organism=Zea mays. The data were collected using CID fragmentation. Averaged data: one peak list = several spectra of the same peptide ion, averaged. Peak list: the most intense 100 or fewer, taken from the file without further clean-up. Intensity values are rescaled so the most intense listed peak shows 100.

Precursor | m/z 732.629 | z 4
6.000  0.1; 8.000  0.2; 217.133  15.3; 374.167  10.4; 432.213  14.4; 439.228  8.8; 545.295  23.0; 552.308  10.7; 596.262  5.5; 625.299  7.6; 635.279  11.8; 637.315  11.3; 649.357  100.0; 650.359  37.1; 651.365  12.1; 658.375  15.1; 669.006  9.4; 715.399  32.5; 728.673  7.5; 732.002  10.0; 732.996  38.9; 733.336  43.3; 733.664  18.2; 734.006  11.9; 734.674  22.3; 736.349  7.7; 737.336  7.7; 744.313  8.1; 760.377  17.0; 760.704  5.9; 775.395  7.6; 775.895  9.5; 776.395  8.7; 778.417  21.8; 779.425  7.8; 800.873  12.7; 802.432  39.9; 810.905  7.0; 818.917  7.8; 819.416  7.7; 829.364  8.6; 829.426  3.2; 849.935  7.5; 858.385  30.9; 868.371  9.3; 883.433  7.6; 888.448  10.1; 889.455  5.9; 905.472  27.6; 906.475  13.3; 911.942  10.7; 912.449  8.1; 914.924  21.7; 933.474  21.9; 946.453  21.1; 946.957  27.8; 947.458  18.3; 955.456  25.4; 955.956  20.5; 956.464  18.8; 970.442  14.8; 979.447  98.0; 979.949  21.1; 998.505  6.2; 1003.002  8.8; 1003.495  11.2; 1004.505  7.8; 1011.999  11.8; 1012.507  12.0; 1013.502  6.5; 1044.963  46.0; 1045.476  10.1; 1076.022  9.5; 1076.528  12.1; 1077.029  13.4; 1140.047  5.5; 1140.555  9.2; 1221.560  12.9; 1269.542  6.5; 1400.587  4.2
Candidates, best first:
1. VKEDMLGGVEHALGLSEGSLQQPIYTR (confidence 90%)
Modifications: none
Chemical formula: C127H207N35O42S
Calculated mass: 2926.4859 Da
Share of listed intensity explained: 43%
Bond coverage: 10 of 26
Residues whose order the peaks leave open: V1-L15, Y25-R27
Fragment matches:
649.357  y5
650.359  y5 iso1
946.957  b19-17^2
905.472  y7
955.456  b19^2
946.453  b19-18^2
955.956  b19^2 iso1
956.464  b19^2 iso2
947.458  b19-17^2 iso1
760.377  b22^3
1077.029  b21^2 iso2
906.475  y7 iso1
1076.528  b21^2 iso1
651.365  y5 iso2
1012.507  b20^2 iso1
1011.999  b20^2
637.315  b19^3
1003.495  b20-18^2 iso1
911.942  b18^2
552.308  y4
888.448  y7-17
775.895  b15^2 iso1
1076.022  b21^2
1140.555  b22^2 iso1
439.228  y3
1003.002  b20-18^2
776.395  b15^2 iso2
912.449  b18^2 iso1
818.917  b16^2
819.416  b16^2 iso1
883.433  b17^2
625.299  b12-17^2
775.395  b15^2
889.455  y7-17 iso1
760.704  b22^3 iso1
1140.047  b22^2